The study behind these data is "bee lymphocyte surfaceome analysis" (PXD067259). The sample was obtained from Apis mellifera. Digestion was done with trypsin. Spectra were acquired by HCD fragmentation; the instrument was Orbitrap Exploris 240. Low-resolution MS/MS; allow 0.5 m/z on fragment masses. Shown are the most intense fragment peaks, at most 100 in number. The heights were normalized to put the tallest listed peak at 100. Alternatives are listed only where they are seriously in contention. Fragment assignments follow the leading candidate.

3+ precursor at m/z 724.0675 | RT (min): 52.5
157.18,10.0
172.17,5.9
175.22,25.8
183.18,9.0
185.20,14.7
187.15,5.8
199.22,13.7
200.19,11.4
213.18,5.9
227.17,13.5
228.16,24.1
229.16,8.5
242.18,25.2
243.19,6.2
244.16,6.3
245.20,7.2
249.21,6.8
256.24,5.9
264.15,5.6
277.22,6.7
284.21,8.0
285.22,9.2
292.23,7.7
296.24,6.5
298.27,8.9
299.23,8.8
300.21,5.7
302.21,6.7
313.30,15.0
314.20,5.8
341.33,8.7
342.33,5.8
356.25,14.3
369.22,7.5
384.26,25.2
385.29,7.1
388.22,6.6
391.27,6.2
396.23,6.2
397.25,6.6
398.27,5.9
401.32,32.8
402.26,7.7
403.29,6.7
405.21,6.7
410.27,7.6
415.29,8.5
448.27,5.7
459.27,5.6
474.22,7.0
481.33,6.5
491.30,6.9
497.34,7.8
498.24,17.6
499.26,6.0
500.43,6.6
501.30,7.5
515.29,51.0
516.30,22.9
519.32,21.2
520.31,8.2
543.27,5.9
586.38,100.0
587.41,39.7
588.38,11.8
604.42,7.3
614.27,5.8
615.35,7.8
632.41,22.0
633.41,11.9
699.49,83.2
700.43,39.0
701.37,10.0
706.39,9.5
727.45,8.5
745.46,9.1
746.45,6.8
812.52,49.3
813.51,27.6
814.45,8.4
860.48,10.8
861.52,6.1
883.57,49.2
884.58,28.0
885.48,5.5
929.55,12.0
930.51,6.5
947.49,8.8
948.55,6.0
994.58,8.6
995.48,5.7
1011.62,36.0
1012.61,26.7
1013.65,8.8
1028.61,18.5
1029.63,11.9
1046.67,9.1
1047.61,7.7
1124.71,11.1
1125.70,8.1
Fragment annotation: 175.22 is y1 | 401.32 is y3 | 515.29 is y4 | 586.38 is y5 | 699.49 is y6 | 812.52 is y7 | 883.57 is y8 | 1011.62 is y9 | 1124.71 is y10 | 228.16 is b3 | 356.25 is b4 | 519.32 is b5 | 632.41 is b6 | 745.46 is b7 | 860.48 is b8 | 947.49 is b9 | 1046.67 is b10 | 157.18 is y1-H2O | 384.26 is y3-NH3 | 497.34 is y4-H2O | 498.24 is y4-NH3 | 994.58 is y9-NH3 | 501.30 is b5-H2O | 615.35 is b6-NH3 | 929.55 is b9-H2O | 1028.61 is b10-H2O | 727.45 is b7-H2O or b14-H2O^2 | 385.29 is y3-NH3 13C | 402.26 is y3 13C | 499.26 is y4-NH3 13C | 516.30 is y4 13C | 520.31 is b5 13C | 587.41 is y5 13C | 633.41 is b6 13C | 700.43 is y6 13C | 813.51 is y7 13C | 861.52 is b8 13C | 884.58 is y8 13C | 948.55 is b9 13C | 995.48 is y9-NH3 13C | 1012.61 is y9 13C | 1029.63 is b10-H2O 13C | 1047.61 is b10 13C | 1125.70 is y10 13C
Peptide call: AGVQYILDSVIQALLANPER
Certainty: 99%
Other contenders: none
Precursor mass error: +0.6 ppm | Share of listed intensity explained: 68% | Cleavages seen: 16 of 19 | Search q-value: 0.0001 | Protein's organism: Apis mellifera | Precursor neutral mass: 2169.181 Da | Order not shown by the fragments: A1-V3, P18-E19